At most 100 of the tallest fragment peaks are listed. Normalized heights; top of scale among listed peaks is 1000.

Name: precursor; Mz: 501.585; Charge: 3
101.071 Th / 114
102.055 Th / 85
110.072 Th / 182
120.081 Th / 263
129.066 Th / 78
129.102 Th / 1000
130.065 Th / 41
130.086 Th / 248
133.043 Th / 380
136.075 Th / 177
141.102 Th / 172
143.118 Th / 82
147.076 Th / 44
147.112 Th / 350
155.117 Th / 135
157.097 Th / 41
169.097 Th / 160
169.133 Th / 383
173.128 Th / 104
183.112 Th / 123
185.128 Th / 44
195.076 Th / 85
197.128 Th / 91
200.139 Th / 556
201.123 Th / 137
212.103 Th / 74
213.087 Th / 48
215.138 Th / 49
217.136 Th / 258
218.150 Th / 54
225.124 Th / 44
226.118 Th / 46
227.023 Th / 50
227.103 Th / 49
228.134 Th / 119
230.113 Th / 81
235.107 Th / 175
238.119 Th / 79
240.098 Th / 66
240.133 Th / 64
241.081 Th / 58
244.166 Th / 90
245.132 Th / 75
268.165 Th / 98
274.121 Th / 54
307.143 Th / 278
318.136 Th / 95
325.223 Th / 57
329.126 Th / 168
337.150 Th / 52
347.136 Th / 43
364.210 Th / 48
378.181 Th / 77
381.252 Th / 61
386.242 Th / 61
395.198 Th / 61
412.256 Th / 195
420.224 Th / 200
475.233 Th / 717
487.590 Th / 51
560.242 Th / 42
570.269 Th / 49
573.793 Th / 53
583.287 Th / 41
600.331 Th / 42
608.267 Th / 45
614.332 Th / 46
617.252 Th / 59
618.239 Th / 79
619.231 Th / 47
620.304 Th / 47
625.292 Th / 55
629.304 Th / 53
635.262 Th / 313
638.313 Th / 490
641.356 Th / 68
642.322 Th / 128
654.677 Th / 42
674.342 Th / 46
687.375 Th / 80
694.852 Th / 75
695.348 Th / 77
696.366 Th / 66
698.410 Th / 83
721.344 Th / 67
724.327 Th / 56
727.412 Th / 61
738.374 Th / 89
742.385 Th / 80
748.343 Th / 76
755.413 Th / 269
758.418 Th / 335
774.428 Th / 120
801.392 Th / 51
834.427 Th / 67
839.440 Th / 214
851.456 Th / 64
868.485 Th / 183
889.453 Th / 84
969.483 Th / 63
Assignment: NIERELIC(+57.02)PAC(+57.02)K - 99%
PTMs: carbamidomethylation on C8 and carbamidomethylation on C11
Chemical formula: C62H107N19O20S2
Matched intensity: 48%
Bonds covered: 10 of 11
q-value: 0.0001
Protein match: E3 ubiquitin-protein ligase TRIM36 (TRIM36, Q9NQ86)
Position in protein: 26-37
Observed mass: 1501.733 Da
Marked peaks: 147.112 = y1; 307.143 = y2; 378.181 = y3; 475.233 = y4; 238.119 = y4^2; 635.262 = y5; 318.136 = y5^2; 748.343 = y6; 573.793 = y9^2; 638.313 = y10^2; 694.852 = y11^2; 228.134 = b2; 642.322 = b5; 755.413 = b6; 868.485 = b7; 129.102 = y1-H2O; 130.086 = y1-NH3; 618.239 = y5-NH3; 629.304 = y10-H2O^2; 625.292 = b5-NH3; 738.374 = b6-NH3; 851.456 = b7-NH3; 200.139 = a2; 727.412 = a6; 329.126 = int(C(+57.02)PA); 102.055 = imm(E); 133.043 = imm(C(cam)); 695.348 = y11^2 13C

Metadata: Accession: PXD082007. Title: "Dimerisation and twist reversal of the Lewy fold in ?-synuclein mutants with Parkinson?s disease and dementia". Species of origin: Homo sapiens. Recorded for this sample: material: brain; extract: sarkosyl-insoluble fraction; method: label-free LC-MS/MS, Q Exactive Plus. Cleaved with trypsin. Precursor fragmentation: HCD.